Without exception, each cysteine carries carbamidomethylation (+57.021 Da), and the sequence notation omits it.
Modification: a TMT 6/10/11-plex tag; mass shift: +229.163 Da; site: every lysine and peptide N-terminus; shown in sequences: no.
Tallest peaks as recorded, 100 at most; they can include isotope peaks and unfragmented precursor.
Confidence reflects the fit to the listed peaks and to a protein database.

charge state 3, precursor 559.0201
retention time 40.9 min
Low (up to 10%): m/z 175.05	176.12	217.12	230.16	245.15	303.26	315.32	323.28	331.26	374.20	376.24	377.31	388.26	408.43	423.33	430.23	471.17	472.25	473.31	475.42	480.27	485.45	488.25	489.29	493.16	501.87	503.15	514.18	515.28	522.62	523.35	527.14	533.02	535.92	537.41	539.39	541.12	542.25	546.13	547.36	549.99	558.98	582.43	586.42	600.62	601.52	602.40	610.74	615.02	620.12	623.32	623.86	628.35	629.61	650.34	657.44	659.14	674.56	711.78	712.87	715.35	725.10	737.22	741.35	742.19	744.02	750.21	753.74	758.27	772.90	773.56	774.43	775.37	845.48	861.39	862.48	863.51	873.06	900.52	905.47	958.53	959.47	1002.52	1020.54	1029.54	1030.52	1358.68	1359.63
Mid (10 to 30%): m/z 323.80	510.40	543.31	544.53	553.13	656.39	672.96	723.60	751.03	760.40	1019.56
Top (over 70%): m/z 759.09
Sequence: TVLIPFENKR (high)
PTMs: only the fixed ones; Formula: C72[13C]8H133N17[15N]2O19; Calculated mass: 1674.0234 Da; Bond coverage: 6 of 9; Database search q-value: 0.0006; Observed mass: 1674.038 Da; Residues the ladder does not order: P5-E7, N8-K9
Peak identities: 323.80 y(3)^2+ | 331.26 b(1) | 430.23 b(2) | 510.40 y(6)^2+ | 543.31 b(3) | 553.13 parent-H2O^3+ | 623.32 y(8)^2+ | 656.39 b(4) | 657.44 b(4) iso1 | 672.96 y(9)^2+ | 751.03 b(9)^2+ | 1002.52 y(6)-NH3 | 1019.56 y(6) | 1020.54 y(6) iso1 | 1029.54 b(7) | 1030.52 b(7) iso1

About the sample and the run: Organism of origin: Escherichia coli. Sample details: strain: DH5-alpha; material: cell lysate digest; medium: LB broth. Enzyme used for proteolysis: trypsin. Peptides were fragmented with CID and the spectra were recorded on Orbitrap Fusion. Fragment masses are of low resolution, good to about 0.5 m/z.